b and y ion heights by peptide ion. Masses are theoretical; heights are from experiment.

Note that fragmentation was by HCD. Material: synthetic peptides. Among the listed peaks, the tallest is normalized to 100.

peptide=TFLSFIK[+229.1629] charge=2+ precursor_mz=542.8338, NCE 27
249.123 98 b2
362.207 24 b3
376.276 76 y1
418.776 10 y5++
449.239 9 b4
489.360 81 y2
596.308 5 b5
636.428 52 y3
709.392 2 b6
723.460 100 y4
836.544 44 y5

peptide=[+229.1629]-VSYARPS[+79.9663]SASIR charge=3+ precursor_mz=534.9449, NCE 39
175.119 100 y1
288.203 8 y2
329.239 20 b1
375.235 9 y3
403.740 45 b5++
416.271 28 b2
446.272 5 y4
452.266 5 b6++
533.304 22 y5
579.334 42 b3
650.371 29 b4

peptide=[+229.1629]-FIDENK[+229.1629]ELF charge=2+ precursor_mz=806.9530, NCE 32
166.086 2 y1
377.239 39 b1
490.323 16 b2
603.350 25 b6++
605.350 65 b3
667.871 100 b7++
724.414 99 b8++
734.392 20 b4
765.471 9 y4
848.435 10 b5
879.514 19 y5
1008.556 58 y6
1123.583 33 y7
1236.667 41 y8

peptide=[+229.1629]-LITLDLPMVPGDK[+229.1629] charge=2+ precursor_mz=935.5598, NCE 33
343.254 32 b1
376.276 51 y1
456.338 30 b2
548.324 2 y3
557.386 20 b3
645.377 100 y4
670.470 13 b4
744.445 12 y5
785.497 74 b5
875.486 3 y6
898.581 44 b6
972.539 46 y7
995.634 3 b7
1085.623 16 y8
1126.674 9 b8
1200.650 6 y9
1225.743 12 b9
1313.734 2 y10
1414.781 4 y11
1494.844 2 b12
1527.865 2 y12

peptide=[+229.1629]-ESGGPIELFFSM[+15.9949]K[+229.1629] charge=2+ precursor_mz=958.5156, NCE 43
359.213 98 b1
376.276 85 y1
446.245 48 b2
503.266 45 b3
560.288 97 b4
610.343 6 y3
657.341 31 b5
757.412 4 y4
770.425 48 b6
899.467 100 b7
904.480 2 y5
1012.551 39 b8
1159.620 21 b9
1306.688 5 b10
1393.720 2 b11

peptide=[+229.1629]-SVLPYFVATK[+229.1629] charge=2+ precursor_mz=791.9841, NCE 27
317.202 12 b1
376.276 12 y1
416.271 34 b2
477.323 12 y2
527.810 3 y7++
529.355 100 b3
548.361 17 y3
584.352 3 y8++
626.407 1 b4
647.429 9 y4
794.497 6 y5
936.539 4 b6
957.561 2 y6
1035.608 5 b7
1054.613 44 y7
1106.645 4 b8
1167.698 8 y8
1266.766 3 y9

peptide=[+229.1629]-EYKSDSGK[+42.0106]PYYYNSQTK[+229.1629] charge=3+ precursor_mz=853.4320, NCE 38
359.213 18 b1
376.276 100 y1
477.323 82 y2
605.382 23 y3
650.371 21 b3
692.414 66 y4
696.854 8 y9++
737.403 10 b4
806.457 67 y5
810.417 11 y11++
852.430 37 b5
939.462 12 b6
969.520 59 y6
996.484 28 b7
1132.584 25 y7
1166.589 54 b8
1392.700 23 y9

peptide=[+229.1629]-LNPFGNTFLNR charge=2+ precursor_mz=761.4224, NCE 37
175.119 40 y1
289.162 9 y2
343.254 78 b1
402.246 7 y3
457.297 100 b2
533.277 5 y9++
549.314 9 y4
554.350 6 b3
590.299 1 y10++
650.362 8 y5
701.418 16 b4
758.440 13 b5
764.405 5 y6
821.426 21 y7
872.483 17 b6
968.495 12 y8
973.530 21 b7
1065.548 76 y9
1120.599 15 b8
1179.591 51 y10
1233.683 5 b9
1347.726 13 b10

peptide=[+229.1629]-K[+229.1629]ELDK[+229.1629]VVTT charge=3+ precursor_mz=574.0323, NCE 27
221.113 12 y2
294.218 10 b1++
358.739 30 b2++
415.281 18 b3++
472.794 100 b4++
651.423 10 b5++
700.958 20 b6++
750.492 47 b7++
776.508 53 y5
801.016 8 b8++
891.535 15 y6
1004.619 18 y7
1133.661 8 y8

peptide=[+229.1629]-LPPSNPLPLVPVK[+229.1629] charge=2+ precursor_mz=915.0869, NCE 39
343.254 51 b1
376.276 31 y1
440.307 8 b2
441.305 2 y6++
475.344 3 y2
572.397 100 y3
624.392 3 b4
671.465 12 y4
738.435 16 b5
743.963 42 y12++
784.549 2 y5
835.488 2 b6
881.602 33 y6
948.572 7 b7
994.686 1 y7
1091.739 6 y8
1158.708 3 b9
1257.777 4 b10
1486.919 4 y12

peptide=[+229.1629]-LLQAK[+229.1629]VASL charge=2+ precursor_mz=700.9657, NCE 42
132.102 1 y1
219.134 4 y2
343.254 100 b1
456.338 54 b2
506.850 62 b5++
556.384 43 b6++
584.397 58 b3
591.902 22 b7++
635.418 9 b8++
655.434 33 b4
746.497 16 y5
817.534 18 y6
945.593 14 y7
1012.692 2 b5
1058.677 15 y8

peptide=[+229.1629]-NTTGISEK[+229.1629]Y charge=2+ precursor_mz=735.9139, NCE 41
344.213 98 b1
445.261 51 b2
539.339 63 y2
546.308 39 b3
603.330 100 b4
645.377 10 b8++
668.382 23 y3
716.414 49 b5
755.414 60 y4
803.446 29 b6
868.498 10 y5
925.519 26 y6
932.489 24 b7
1026.567 17 y7
1127.615 12 y8

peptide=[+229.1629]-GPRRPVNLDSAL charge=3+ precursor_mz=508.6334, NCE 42
132.102 37 y1
203.139 9 y2
270.676 1 b3++
287.192 4 b1
348.727 5 b4++
446.788 4 b6++
503.809 16 b7++
560.351 10 b8++
617.865 100 b9++
661.381 19 b10++
696.899 2 b11++

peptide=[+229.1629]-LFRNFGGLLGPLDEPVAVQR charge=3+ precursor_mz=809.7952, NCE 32
175.119 26 y1
303.178 9 y2
323.716 6 b3++
335.206 7 y6++
343.254 8 b1
380.737 5 b4++
402.246 7 y3
454.271 3 b5++
473.283 12 y4
482.782 2 b6++
490.323 2 b2
511.293 11 b7++
562.309 29 y10++
567.835 50 b8++
572.352 5 y5
590.820 10 y11++
624.377 66 b9++
646.424 1 b3
647.362 2 y12++
652.887 69 b10++
669.404 81 y6
701.414 9 b11++
757.956 19 b12++
798.447 71 y7
815.469 100 b13++
879.991 35 b14++
907.535 1 b5
913.474 30 y8
928.517 2 b15++
964.557 2 b6
969.531 1 y18++
978.051 8 b16++
1013.570 8 b17++
1021.578 3 b7
1026.558 9 y9
1043.066 3 y19++
1063.104 3 b18++
1123.611 18 y10
1127.133 3 b19++
1134.662 10 b8
1180.632 22 y11
1247.746 10 b9
1293.716 4 y12
1304.768 10 b10